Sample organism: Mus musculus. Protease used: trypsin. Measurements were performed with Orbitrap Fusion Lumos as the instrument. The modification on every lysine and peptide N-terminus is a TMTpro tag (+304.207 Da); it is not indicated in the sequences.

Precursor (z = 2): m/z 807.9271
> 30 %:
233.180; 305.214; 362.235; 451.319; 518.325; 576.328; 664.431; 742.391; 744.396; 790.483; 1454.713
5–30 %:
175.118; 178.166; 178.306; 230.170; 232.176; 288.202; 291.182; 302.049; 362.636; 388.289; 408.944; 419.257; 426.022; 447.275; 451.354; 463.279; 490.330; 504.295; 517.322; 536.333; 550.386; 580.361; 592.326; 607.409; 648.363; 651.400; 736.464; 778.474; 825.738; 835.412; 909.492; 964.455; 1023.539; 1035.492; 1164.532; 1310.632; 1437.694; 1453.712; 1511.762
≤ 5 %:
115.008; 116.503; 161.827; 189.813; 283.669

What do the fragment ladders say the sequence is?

Precursor m/z 807.9271, charge 2+, neutral mass 1613.840 Da.

Stepping through the y ions from the C-terminus, beginning from water plus a proton (19.018):
y1 451.319: +432.301 = K(+304.21)
y2 580.361: +129.042 = E
y3 651.400: +71.039 = A
y5 909.492: +258.092 = perhaps E + E
Last y -> MH+ (whole peptide): 705.35 = a gap of unknown composition

b ladder from the N-terminus, baseline proton = 1.007:
b1 362.235: +361.228 = G with the terminal +304.21
b2 463.279: +101.044 = T
b3 592.326: +129.047 = E
b5 835.412: +243.086 = perhaps D + Q, or E + N, or G + W (order unknown)
b6 964.455: +129.043 = E
b7 1035.492: +71.037 = A
b8 1164.532: +129.040 = E
Delta mass, final b ion to full peptide (MH+ minus water): 432.30 = K(+304.21)

The complement of y 909.492 lies 114.04 from b 592.326: N
The complement of y 909.492 lies 129.05 from b 835.412: E

It matches GTENEEAEK, which is 1613.839 Da by calculation.

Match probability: 99%
Annotated peaks:
- y1, 451.319
- tag ion, 305.214
- b1, 362.235
- b6, 964.455
- b5, 835.412
- y3, 651.400
- b8, 1164.532
- b7, 1035.492
- y2, 580.361
- b3, 592.326
- b2, 463.279
- y5, 909.492